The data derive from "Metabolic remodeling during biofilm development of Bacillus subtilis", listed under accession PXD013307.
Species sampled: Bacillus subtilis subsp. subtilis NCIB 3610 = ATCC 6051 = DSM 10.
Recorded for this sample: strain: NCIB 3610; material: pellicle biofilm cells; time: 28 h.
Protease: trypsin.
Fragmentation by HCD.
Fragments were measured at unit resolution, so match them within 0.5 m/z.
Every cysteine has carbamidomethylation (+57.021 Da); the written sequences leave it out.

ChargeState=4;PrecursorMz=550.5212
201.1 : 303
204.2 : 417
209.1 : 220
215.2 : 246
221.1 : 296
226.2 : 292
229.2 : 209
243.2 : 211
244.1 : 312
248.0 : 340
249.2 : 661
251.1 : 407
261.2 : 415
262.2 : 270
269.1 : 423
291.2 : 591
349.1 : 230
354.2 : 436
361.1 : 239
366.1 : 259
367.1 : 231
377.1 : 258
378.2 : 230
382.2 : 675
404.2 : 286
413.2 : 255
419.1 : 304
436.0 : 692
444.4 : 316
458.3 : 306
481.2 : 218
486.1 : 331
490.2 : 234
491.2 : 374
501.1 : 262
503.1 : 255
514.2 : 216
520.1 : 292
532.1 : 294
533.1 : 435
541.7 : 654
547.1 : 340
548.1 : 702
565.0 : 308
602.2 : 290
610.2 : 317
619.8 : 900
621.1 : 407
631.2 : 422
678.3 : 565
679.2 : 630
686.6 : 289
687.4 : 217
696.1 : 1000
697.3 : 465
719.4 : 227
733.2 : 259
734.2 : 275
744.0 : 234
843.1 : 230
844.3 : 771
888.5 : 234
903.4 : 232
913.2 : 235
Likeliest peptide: QHIGEMIEENHHLQLENK
Confidence in the match: high
Calculated monoisotopic mass: 2198.0539 Da | Precursor error: +0.8 ppm | Cleavages seen: 5 of 17 | Protein: Replication initiation control protein YabA (yabA, P37542) | Position in protein: 29-46
Peak annotations: y2 at 261.2 | b3-18 at 361.1 | b4 at 436.0 | y4 at 503.1 | b5 at 565.0 | y5 at 631.2 | b6 or y11^2 at 696.1 | b12-18^2 at 719.4